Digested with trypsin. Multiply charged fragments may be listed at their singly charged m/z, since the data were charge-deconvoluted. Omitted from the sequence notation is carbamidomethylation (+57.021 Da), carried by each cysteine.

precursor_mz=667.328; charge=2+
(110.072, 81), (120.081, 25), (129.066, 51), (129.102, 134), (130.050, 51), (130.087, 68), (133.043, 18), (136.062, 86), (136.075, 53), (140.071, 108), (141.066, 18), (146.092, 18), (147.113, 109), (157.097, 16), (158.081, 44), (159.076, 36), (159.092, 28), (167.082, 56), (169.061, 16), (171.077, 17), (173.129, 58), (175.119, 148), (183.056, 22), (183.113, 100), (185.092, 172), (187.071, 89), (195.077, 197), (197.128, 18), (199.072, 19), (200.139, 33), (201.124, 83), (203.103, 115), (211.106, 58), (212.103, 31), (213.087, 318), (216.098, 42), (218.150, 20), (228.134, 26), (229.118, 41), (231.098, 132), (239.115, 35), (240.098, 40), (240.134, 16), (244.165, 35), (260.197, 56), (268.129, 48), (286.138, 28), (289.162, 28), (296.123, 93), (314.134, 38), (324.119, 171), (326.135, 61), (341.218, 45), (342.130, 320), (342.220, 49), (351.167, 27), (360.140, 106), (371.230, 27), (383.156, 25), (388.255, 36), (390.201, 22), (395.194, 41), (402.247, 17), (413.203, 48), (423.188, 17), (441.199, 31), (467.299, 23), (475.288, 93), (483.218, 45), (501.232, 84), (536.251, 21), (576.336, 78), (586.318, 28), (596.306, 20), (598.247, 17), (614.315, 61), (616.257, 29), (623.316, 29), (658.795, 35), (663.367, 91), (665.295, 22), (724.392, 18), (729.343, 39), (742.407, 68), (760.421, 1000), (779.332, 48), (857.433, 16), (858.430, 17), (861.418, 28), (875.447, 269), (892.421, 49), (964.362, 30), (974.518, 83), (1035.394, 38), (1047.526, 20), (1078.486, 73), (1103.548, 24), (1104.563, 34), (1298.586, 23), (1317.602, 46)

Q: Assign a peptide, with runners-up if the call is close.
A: ETEVDPSTSQLK
P(correct): 99%

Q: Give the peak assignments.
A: 129.102 is y1-H2O, 130.087 is y1-NH3, 147.113 is y1, 157.097 is internal PS-CO, 167.082 is internal PS-H2O, 185.092 is internal PS, 201.124 is internal EV-CO, 203.103 is a2, 211.106 is internal EV-H2O, 213.087 is b2-H2O, 216.098 is internal SQ, 229.118 is internal EV, 231.098 is b2, 260.197 is y2, 268.129 is internal PST-H2O, 286.138 is internal PST, 342.130 is b3-H2O, 360.140 is b3, 371.230 is y3-NH3, 388.255 is y3, 441.199 is b4-H2O, 475.288 is y4, 501.232 is internal PSTSQ, 576.336 is y5, 614.315 is internal PSTSQL, 663.367 is y6, 742.407 is y7-H2O, 760.421 is y7, 857.433 is y8-H2O, 858.430 is y8-H2O isotope, 875.447 is y8, 974.518 is y9, 1103.548 is y10

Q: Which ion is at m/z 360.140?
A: At m/z 360.140: b3, corresponding to the first 3 residues (ETE), charge 1+.

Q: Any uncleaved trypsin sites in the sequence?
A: Zero missed sites.

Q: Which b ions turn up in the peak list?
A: b2 and b3.